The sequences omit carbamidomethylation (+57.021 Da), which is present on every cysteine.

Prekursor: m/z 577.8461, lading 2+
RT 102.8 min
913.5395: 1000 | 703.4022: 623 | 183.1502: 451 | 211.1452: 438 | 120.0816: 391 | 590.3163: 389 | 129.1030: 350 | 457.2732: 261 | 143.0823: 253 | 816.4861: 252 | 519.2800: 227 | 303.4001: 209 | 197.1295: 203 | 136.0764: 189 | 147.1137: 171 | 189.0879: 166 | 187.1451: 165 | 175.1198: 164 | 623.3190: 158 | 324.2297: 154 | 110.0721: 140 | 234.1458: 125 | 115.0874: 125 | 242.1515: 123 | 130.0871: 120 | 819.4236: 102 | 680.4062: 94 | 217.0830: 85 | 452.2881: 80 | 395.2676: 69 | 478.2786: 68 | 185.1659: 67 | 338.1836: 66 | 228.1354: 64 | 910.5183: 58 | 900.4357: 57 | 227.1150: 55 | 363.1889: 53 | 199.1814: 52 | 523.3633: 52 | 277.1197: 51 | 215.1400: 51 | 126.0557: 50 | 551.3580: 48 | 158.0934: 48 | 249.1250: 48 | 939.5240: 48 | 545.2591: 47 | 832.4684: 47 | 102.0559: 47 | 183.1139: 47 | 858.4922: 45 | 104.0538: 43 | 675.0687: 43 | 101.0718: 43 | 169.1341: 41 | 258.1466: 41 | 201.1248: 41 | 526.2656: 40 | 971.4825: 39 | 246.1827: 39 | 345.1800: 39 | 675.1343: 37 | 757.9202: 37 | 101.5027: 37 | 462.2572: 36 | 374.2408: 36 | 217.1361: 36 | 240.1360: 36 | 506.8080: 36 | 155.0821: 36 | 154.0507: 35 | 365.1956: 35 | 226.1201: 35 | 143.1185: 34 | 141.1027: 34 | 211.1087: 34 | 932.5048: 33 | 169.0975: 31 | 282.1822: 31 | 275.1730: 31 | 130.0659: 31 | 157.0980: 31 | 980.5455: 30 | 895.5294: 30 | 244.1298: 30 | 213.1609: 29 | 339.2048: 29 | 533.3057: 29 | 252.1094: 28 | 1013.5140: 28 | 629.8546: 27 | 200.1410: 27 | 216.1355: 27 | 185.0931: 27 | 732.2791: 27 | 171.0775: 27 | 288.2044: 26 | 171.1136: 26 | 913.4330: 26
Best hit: AAVPLLAGVESK (99%)
Modified residues: none
Precursor mass error: +6.0 ppm
Share of listed intensity explained: 46%
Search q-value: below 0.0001
Observed mass: 1153.678 Da
Order not shown by the fragments: none
Marked peaks: y9 = 913.54, y7 = 703.40, y6 = 590.32, y1-H2O = 129.10, y9++ = 457.27, b2 = 143.08, y8 = 816.49, y5 = 519.28, y1 = 147.11, internal PLL = 324.23, y2 = 234.15, a2 = 115.09, b3 = 242.15, y1-NH3 = 130.09, b5 = 452.29, internal PLLA = 395.27, y3 = 363.19, internal PLLAGV = 551.36, immonium E = 102.06, y3-H2O = 345.18, y4 = 462.26, y10++ = 506.81, y9-H2O = 895.53, b4 = 339.20, y2-H2O = 216.14
Likely co-fragmented peptide: LNHKPFNFEFTIDSDKVQK/4 at m/z 577.55, with b2 = 228.14, y2 = 275.17, b3 = 365.20, y3 = 374.24, y7 = 819.42, y8 = 932.50

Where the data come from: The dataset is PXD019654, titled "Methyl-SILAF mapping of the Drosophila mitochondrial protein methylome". Organism: Drosophila melanogaster. Protease for the digest: trypsin. For these spectra the fragmentation method was HCD.